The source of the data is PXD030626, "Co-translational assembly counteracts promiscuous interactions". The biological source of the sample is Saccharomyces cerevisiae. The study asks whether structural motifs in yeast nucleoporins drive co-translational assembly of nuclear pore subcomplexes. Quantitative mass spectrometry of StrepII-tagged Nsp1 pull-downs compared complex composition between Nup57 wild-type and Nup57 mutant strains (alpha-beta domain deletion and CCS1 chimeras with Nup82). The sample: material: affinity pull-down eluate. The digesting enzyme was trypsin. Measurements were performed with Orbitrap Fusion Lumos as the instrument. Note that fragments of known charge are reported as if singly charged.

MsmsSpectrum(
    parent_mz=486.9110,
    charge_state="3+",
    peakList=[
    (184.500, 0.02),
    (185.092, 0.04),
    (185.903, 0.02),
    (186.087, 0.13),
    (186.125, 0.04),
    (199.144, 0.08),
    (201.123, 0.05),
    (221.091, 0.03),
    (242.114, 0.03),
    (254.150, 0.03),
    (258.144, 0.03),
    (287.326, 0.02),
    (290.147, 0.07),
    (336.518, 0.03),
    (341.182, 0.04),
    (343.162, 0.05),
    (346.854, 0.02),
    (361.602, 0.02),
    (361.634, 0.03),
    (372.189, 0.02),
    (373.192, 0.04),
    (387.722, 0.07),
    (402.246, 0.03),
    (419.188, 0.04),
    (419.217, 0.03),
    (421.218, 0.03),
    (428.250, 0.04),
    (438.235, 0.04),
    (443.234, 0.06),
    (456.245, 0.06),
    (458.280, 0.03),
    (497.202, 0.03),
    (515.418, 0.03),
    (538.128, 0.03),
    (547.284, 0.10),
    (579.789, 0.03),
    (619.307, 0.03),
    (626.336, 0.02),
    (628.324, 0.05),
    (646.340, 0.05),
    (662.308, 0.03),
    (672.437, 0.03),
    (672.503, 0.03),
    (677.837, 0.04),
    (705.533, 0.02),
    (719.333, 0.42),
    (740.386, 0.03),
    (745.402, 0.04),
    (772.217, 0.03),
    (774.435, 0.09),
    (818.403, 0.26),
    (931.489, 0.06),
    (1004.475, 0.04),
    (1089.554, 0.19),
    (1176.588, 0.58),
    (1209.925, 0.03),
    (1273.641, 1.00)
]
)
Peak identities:
| m/z | ion |
|---|---|
| 290.147 | y2 |
| 419.188 | y3 |
| 547.284 | y4 |
| 662.308 | y5 |
| 719.333 | y6 |
| 818.403 | y7 |
| 931.489 | y8 |
| 1089.554 | y10 |
| 1176.588 | y11 |
| 1273.641 | y12 |
| 186.087 | b2 |
| 740.386 | b8 |
| 579.789 | y11-H2O 2+ |
| 628.324 | y12-H2O 2+ |
| 185.092 | internal PS |
| 242.114 | internal PSG |
| 258.144 | internal KE |
| 343.162 | internal PSGT |
| 456.245 | internal PSGTL |
Ranking:
  NAPSGTLVGDKEDR [firm, 99%]
Theoretical neutral mass: 1457.7110 Da; Mass error: +0.1 ppm; Explained intensity: 70%; Bond coverage: 10 of 13; Source protein: Oxysterol-binding protein homolog 4 (KES1, P35844); Protein positions: 397-410; Neutral mass: 1457.711 Da; Order not fixed by the main ion series: N1-A2, G5-T6, D13-R14